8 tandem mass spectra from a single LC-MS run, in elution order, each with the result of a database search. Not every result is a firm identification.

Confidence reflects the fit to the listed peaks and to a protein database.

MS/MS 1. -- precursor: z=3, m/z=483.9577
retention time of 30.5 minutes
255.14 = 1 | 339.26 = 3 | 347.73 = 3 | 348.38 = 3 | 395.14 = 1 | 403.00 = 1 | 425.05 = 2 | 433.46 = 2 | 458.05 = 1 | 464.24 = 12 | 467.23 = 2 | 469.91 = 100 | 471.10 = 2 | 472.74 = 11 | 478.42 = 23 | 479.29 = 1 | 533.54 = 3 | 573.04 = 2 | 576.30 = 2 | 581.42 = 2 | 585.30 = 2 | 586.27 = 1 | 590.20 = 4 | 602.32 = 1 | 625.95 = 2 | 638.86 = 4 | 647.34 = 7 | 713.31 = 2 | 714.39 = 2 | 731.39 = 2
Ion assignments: 713.31 = y6; 581.42 = b3; 533.54 = b7 2+; 590.20 = b8 2+; 348.38 = y6-H2O 2+; 478.42 = parent-H2O 3+
Peptide call: [+229.1629]-R[+0.9840]GHRQLSLPR
Chance of being right: 0.40
Other possibilities: [+229.1629]-RGHRQ[+0.9840]LSLPR - 0.40; [+229.1629]-RGHR[+0.9840]QLSLPR - 0.05
Protein match: Proline-rich protein 4 (PRR4, Q16378); Taxon: Homo sapiens

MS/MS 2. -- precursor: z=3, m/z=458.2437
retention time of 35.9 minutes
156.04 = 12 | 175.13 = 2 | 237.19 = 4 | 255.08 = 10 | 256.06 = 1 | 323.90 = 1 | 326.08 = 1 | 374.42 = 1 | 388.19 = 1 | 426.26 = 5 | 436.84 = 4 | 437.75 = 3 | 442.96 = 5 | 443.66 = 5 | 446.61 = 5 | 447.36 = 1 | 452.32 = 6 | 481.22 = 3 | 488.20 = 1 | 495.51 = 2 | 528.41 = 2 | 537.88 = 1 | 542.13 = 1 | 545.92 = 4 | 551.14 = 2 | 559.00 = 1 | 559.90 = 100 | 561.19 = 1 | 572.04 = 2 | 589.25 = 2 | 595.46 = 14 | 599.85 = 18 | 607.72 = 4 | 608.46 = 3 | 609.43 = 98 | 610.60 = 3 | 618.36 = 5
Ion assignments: 156.04 = y1; 255.08 = y2; 481.22 = y4; 446.61 = b6 2+; 559.90 = b8 2+; 609.43 = b9 2+; 452.32 = parent-H2O 3+
Peptide call: [+229.1629]-SGNTFRPEVH
Chance of being right: 0.99
Cleavages seen: 3 of 9; Cleavage: one end was not made by the enzyme; Stretches of unproven order: S1-R6, P7-E8

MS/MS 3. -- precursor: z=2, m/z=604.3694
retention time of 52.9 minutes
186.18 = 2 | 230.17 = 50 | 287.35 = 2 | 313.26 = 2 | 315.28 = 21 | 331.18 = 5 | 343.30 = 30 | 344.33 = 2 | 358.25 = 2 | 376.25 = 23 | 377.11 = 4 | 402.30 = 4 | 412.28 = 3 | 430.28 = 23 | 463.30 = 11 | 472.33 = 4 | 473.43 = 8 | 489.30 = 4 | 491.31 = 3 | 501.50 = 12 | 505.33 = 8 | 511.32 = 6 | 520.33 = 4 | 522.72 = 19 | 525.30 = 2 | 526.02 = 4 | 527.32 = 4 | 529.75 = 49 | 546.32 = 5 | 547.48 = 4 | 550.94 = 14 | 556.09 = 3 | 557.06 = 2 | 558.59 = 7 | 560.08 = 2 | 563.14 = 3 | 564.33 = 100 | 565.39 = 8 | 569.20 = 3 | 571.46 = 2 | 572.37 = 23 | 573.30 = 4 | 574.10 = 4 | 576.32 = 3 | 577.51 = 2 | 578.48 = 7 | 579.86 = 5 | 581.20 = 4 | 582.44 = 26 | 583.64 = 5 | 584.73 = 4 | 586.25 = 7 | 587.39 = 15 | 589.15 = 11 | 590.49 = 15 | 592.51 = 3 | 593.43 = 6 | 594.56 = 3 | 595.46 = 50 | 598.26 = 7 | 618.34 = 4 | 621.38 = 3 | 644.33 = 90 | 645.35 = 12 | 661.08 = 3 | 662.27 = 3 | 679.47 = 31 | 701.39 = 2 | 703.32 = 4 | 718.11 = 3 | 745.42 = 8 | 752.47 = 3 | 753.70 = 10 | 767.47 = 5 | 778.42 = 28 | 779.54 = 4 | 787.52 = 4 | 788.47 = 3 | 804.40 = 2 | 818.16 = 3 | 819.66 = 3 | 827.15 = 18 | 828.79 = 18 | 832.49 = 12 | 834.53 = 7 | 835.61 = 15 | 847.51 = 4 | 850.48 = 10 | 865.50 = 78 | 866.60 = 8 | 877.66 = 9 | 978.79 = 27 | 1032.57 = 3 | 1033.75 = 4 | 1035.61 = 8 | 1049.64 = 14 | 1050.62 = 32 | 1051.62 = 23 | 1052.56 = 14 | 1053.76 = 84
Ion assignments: 376.25 = y1; 463.30 = y2; 564.33 = y3; 679.47 = y4; 778.42 = y5; 865.50 = y6; 343.30 = b1; 430.28 = b2; 644.33 = b4; 745.42 = b5; 832.49 = b6; 358.25 = y1-H2O; 546.32 = y3-H2O; 847.51 = y6-H2O; 412.28 = b2-H2O; 511.32 = b3-H2O; 315.28 = a1; 402.30 = a2; 501.50 = a3; 595.46 = parent-H2O 2+; 377.11 = y1 iso1; 565.39 = y3 iso1; 645.35 = b4 iso1; 779.54 = y5 iso1; 866.60 = y6 iso1
Peptide call: [+229.1629]-ISVDTSK[+229.1629]
Chance of being right: 0.99
Cleavages seen: 6 of 6; Cleavage: one end was not made by the enzyme; Stretches of unproven order: none

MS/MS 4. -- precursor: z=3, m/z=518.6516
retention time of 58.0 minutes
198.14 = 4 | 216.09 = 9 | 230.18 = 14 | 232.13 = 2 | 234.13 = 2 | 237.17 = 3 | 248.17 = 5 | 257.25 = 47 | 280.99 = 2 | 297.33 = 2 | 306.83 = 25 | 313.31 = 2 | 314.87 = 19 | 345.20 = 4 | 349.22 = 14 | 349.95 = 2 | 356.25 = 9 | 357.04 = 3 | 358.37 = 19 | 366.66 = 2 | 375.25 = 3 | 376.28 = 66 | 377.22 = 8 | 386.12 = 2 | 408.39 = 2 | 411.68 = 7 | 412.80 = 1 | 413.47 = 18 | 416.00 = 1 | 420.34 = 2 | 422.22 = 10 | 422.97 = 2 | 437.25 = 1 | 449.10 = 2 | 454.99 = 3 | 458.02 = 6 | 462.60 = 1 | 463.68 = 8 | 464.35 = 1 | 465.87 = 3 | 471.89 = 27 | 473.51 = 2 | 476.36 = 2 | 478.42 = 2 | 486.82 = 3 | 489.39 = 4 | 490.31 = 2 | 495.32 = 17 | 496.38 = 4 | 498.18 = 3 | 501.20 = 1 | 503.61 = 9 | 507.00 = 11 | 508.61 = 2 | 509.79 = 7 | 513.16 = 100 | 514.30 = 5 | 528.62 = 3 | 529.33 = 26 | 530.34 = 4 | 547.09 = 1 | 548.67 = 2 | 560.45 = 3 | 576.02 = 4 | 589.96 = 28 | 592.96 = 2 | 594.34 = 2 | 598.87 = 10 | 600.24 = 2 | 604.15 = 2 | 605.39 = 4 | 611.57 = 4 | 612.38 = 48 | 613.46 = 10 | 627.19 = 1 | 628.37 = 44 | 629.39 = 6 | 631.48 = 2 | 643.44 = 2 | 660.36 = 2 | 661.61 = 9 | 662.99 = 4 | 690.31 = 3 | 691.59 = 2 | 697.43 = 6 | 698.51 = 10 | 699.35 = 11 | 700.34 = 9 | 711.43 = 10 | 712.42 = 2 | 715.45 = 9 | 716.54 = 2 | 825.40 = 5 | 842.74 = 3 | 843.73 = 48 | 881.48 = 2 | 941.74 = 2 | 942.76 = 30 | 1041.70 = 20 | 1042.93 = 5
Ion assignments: 376.28 = y1; 257.25 = y2 2+; 612.38 = y3; 306.83 = y3 2+; 711.43 = y4; 356.25 = y4 2+; 420.34 = y5 2+; 463.68 = y6 2+; 605.39 = y9 2+; 345.20 = b1; 529.33 = b3; 628.37 = b4; 314.87 = b4 2+; 715.45 = b5; 422.22 = b6 2+; 471.89 = b7 2+; 1041.70 = b8; 589.96 = b9 2+; 495.32 = y2-H2O; 697.43 = b5-H2O; 349.22 = b5-H2O 2+; 413.47 = b6-H2O 2+; 358.37 = b5 2+ or y1-H2O; 377.22 = y1 iso1; 530.34 = b3 iso1; 613.46 = y3 iso1; 629.39 = b4 iso1; 712.42 = y4 iso1; 716.54 = b5 iso1
Peptide call: [+229.1629]-N[+0.9840]LAVSQVVHK[+229.1629]
Chance of being right: 0.99
Cleavages seen: 8 of 9; Protein match: Alpha-1-antichymotrypsin (SERPINA3, P01011); Taxon: Homo sapiens; Stretches of unproven order: L2-A3

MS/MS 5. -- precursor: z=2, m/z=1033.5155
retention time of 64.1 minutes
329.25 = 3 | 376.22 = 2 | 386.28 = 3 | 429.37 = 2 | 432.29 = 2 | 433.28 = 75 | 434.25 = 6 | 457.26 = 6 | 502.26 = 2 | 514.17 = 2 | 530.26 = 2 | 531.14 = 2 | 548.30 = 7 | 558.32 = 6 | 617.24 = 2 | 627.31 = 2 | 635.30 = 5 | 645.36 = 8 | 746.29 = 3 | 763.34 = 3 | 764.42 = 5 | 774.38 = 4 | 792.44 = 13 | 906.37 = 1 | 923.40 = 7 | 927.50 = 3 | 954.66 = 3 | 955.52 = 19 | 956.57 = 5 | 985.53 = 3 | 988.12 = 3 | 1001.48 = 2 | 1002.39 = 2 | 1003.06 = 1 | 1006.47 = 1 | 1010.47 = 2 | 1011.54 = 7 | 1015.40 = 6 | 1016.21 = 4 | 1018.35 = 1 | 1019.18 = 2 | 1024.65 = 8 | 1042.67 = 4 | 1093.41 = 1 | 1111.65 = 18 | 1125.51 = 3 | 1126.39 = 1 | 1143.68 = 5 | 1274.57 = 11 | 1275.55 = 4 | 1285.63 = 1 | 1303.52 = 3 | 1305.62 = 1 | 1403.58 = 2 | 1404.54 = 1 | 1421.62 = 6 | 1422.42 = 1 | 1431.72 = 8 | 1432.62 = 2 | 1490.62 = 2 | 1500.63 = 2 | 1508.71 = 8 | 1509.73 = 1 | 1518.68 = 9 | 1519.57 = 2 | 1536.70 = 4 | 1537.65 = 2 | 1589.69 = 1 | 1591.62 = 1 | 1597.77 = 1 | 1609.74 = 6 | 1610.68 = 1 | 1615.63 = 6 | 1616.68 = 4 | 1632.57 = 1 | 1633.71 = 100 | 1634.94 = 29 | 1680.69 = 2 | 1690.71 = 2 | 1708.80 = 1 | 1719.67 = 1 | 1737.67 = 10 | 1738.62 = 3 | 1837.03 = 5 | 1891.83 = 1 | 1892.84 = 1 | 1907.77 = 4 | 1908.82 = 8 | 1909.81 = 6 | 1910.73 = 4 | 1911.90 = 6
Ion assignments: 376.22 = y1; 433.28 = y2; 548.30 = y3; 635.30 = y4; 763.34 = y5; 923.40 = y6; 1111.65 = y8; 1274.57 = y9; 1421.62 = y10; 1508.71 = y11; 1609.74 = y12; 1737.67 = y14; 329.25 = b1; 386.28 = b2; 457.26 = b3; 558.32 = b4; 645.36 = b5; 792.44 = b6; 955.52 = b7; 1042.67 = b8; 1143.68 = b9; 1303.52 = b10; 1431.72 = b11; 1518.68 = b12; 1633.71 = b13; 1690.71 = b14; 1006.47 = y7-H2O; 1490.62 = y11-H2O; 627.31 = b5-H2O; 774.38 = b6-H2O; 1125.51 = b9-H2O; 1285.63 = b10-H2O; 1615.63 = b13-H2O; 429.37 = a3; 764.42 = a6; 927.50 = a7; 1024.65 = parent-H2O 2+; 434.25 = y2 iso1; 956.57 = b7 iso1; 1126.39 = b9-H2O iso1; 1275.55 = y9 iso1; 1432.62 = b11 iso1; 1509.73 = y11 iso1; 1519.57 = b12 iso1; 1610.68 = y12 iso1; 1738.62 = y14 iso1
Peptide call: [+229.1629]-VGATSFYSTC[+57.0215]QSN[+0.9840]GK[+229.1629]
Chance of being right: 0.99
Cleavages seen: 14 of 14; Protein match: Complement C1s subcomponent (C1S, P09871); Taxon: Homo sapiens; Stretches of unproven order: none

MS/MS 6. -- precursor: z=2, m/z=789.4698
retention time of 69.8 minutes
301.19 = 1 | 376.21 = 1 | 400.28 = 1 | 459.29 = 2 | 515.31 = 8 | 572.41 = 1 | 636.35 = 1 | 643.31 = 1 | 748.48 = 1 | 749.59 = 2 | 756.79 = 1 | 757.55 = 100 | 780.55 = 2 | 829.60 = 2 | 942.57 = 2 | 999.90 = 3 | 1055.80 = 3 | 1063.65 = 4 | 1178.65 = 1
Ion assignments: 376.21 = y1; 636.35 = y3; 749.59 = y4; 1063.65 = y7; 301.19 = b1; 400.28 = b2; 515.31 = b3; 942.57 = b7; 1055.80 = b8; 780.55 = parent-H2O 2+
Peptide call: [+229.1629]-AVDQSVLLM[+15.9949]K[+229.1629]
Chance of being right: 0.99
Cleavages seen: 7 of 9; Stretches of unproven order: Q4-V6

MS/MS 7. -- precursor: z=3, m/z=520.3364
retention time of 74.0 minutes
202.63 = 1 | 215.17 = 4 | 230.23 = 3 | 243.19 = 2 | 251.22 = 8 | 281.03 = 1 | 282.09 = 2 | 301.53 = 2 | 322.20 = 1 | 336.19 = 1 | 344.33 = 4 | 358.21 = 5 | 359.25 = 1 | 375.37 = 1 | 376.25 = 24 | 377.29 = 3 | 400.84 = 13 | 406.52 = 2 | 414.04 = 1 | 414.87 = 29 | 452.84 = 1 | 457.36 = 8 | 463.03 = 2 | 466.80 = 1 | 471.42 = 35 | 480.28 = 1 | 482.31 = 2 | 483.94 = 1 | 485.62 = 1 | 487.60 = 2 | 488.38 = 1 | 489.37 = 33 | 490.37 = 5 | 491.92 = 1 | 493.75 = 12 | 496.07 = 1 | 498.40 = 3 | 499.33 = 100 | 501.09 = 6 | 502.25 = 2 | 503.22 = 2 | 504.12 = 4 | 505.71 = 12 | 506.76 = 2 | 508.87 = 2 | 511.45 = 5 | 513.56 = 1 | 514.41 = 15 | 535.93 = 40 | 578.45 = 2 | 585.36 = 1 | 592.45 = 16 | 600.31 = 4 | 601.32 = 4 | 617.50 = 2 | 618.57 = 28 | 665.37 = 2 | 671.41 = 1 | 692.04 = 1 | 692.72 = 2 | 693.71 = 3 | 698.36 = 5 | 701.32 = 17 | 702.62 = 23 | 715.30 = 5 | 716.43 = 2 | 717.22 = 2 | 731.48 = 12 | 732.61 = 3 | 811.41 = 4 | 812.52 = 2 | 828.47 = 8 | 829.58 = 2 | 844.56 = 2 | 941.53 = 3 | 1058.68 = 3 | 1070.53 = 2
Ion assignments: 376.25 = y1; 489.37 = y2; 601.32 = y8 2+; 600.31 = b3; 400.84 = b5 2+; 535.93 = b7 2+; 414.87 = y5-H2O 2+; 471.42 = y2-H2O or y6-H2O 2+; 592.45 = b8 2+ or y8-H2O 2+; 514.41 = parent-H2O 3+; 377.29 = y1 iso1; 490.37 = y2 iso1
Peptide call: [+229.1629]-QEIISR[+0.9840]ILK[+229.1629]
Chance of being right: 0.65

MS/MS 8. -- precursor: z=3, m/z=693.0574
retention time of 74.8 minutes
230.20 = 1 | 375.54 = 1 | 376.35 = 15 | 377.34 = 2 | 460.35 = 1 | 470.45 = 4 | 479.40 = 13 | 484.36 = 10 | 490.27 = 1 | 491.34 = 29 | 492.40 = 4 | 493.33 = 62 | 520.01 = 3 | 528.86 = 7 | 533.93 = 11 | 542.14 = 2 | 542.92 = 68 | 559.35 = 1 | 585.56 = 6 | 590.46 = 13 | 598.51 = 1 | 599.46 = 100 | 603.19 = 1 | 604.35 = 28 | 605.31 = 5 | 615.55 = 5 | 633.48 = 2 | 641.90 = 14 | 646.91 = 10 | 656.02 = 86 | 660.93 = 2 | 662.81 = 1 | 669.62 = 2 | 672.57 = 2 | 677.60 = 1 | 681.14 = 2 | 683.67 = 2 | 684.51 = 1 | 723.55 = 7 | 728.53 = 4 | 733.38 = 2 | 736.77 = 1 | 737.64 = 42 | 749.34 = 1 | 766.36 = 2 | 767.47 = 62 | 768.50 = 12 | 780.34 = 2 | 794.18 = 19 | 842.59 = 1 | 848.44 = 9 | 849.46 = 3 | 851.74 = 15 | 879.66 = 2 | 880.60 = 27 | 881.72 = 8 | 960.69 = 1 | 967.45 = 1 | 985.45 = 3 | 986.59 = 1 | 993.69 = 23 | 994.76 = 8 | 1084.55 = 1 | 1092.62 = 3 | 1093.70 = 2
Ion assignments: 376.35 = y1; 491.34 = y2; 604.35 = y3; 767.47 = y4; 880.60 = y5; 993.69 = y6; 1092.62 = y7; 615.55 = y8 2+; 848.44 = b6; 985.45 = b7; 493.33 = b7 2+; 1084.55 = b8; 542.92 = b8 2+; 599.46 = b9 2+; 656.02 = b10 2+; 737.64 = b11 2+; 794.18 = b12 2+; 851.74 = b13 2+; 484.36 = b7-H2O 2+; 533.93 = b8-H2O 2+; 590.46 = b9-H2O 2+; 646.91 = b10-H2O 2+; 728.53 = b11-H2O 2+; 377.34 = y1 iso1; 492.40 = y2 iso1; 605.31 = y3 iso1; 768.50 = y4 iso1; 849.46 = b6 iso1; 881.72 = y5 iso1; 986.59 = b7 iso1; 994.76 = y6 iso1; 1093.70 = y7 iso1
Peptide call: [+229.1629]-TEVSSN[+0.9840]HVLIYLDK[+229.1629]
Chance of being right: 0.95
Cleavages seen: 8 of 13; Protein match: Alpha-2-macroglobulin (A2M, P01023); Taxon: Homo sapiens; Stretches of unproven order: T1-N6

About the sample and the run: The biological material was derived from Homo sapiens. Sample conditions: material: bronchoalveolar lavage fluid supernatant; mixed groups: active TB pretreatment and end of treatment in one TMT set; extract: albumin and IgG depleted, C18 StageTip fractionated peptides; fraction: fraction 5. Digestion of the proteins employed trypsin. Acquired on Orbitrap Fusion Lumos with CID. MS2 resolution: low (0.5 m/z tolerance).